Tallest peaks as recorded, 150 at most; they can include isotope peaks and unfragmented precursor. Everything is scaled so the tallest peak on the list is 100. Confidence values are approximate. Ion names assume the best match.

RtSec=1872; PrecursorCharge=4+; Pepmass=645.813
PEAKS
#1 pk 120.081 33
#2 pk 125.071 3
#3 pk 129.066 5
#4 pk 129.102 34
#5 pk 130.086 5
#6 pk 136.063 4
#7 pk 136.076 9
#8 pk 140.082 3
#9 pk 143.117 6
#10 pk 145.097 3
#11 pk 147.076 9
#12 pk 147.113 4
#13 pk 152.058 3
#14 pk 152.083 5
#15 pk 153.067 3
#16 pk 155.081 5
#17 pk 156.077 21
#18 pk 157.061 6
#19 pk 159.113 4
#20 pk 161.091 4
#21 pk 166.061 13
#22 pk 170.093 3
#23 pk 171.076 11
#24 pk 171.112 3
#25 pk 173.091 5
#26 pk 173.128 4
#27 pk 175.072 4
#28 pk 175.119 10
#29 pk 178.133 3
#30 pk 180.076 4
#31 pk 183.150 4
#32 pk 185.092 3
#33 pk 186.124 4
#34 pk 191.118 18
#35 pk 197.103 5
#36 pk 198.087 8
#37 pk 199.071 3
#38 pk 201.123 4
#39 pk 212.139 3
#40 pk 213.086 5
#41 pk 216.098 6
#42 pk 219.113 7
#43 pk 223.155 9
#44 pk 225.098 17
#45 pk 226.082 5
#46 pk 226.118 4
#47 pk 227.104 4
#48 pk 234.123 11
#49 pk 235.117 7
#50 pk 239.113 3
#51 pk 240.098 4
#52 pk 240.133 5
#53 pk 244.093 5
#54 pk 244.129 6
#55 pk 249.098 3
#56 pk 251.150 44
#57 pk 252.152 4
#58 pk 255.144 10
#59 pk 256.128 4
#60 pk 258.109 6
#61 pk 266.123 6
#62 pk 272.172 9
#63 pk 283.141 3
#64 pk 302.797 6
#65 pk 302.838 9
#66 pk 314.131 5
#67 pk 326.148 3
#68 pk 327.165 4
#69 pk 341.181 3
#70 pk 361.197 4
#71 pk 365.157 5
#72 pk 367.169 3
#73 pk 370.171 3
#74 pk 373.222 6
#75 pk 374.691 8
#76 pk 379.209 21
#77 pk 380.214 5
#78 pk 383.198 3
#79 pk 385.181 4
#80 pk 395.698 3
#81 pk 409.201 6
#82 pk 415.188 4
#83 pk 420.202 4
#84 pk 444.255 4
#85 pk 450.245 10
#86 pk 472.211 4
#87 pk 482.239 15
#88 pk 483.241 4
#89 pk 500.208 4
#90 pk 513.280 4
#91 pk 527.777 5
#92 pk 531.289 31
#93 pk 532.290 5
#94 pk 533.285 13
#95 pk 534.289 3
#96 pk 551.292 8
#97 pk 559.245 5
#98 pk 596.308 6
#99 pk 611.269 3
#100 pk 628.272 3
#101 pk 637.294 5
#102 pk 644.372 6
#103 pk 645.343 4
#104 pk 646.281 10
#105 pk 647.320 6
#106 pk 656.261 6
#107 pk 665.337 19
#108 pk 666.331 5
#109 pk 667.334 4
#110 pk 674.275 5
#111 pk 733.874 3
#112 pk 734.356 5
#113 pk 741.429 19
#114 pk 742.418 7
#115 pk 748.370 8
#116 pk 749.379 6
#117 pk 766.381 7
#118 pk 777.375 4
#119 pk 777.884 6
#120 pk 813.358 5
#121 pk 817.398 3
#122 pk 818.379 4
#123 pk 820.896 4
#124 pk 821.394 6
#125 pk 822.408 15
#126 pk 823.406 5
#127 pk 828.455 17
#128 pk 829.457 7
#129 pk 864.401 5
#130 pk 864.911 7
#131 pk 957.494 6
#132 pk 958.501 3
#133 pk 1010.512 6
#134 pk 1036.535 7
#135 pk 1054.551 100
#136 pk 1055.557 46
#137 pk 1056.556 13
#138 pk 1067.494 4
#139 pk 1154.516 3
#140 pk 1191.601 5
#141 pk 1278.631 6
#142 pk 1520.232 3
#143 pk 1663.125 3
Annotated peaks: 175.119 [y1 +R]; 272.172 [y2 +P]; 373.222 [y3 +T]; 444.255 [y4 +A]; 531.289 [y5 +S]; 741.429 [y7 +PL]; 828.455 [y8 +S]; 957.494 [y9 +E]; 1054.551 [y10 +P]; 527.777 [y10^2]; 1191.601 [y11 +H]; 596.308 [y11^2]; 1278.631 [y12 +S]; 733.874 [y14^2 +ST]; 777.375 [y15^2 +S]; 820.896 [y16^2 +S]; 864.401 [y17^2 +S]; 251.150 [b2 +LH]; 379.209 [b3 +Q]; 450.245 [b4 +A]; 551.292 [b5 +T]; 665.337 [b6 +N]; 766.381 [b7 +T]; 255.144 [y2-NH3]; 513.280 [y5-H2O]; 1036.535 [y10-H2O]; 361.197 [b3-H2O]; 533.285 [b5-H2O]; 748.370 [b7-H2O]; 374.691 [b7-H2O^2]; 223.155 [a2]; 145.097 [AT-CO internal]; 147.076 [SS-CO internal]; 155.081 [AT-H2O internal]; 157.061 [SS-H2O internal]; 173.091 [AT internal]; 173.128 [LS-CO internal]; 175.072 [SS internal]; 185.092 [SP internal]; 197.103 [SH-CO internal]; 198.087 [TN-H2O internal]; 201.123 [LS internal]; 216.098 [TN internal]; 225.098 [SH internal]; 227.104 [PE internal]; 235.117 [HP internal]; 266.123 [HQ internal]; 314.131 [PES internal]; 326.148 [TSH internal]; 252.152 [b2 13C]; 380.214 [b3 13C]; 532.290 [y5 13C]; 534.289 [b5-H2O 13C]; 749.379 [b7-H2O 13C]; 821.394 [y16^2 13C]; 829.457 [y8 13C]; 958.501 [y9 13C]; 1055.557 [y10 13C]; 1056.556 [y10 13C2]
Peptide: LHQATNTSSSSSTSHPESPLSATPR (confidence 99%)
Elemental formula: C105H170N34O42
Calculated monoisotopic mass: 2579.2212 Da
Peptide ends: one end was not made by the enzyme

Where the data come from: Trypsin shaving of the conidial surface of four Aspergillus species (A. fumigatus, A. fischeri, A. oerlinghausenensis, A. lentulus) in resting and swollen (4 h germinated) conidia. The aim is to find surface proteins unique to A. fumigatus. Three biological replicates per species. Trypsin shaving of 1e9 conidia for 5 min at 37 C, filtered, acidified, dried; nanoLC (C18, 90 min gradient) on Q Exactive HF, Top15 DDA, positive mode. Experimental condition: material: conidial surface peptides (trypsin shaving); medium: potato dextrose agar. Enzymatic digestion was performed using trypsin. The experiment used Q Exactive HF as its mass spectrometer.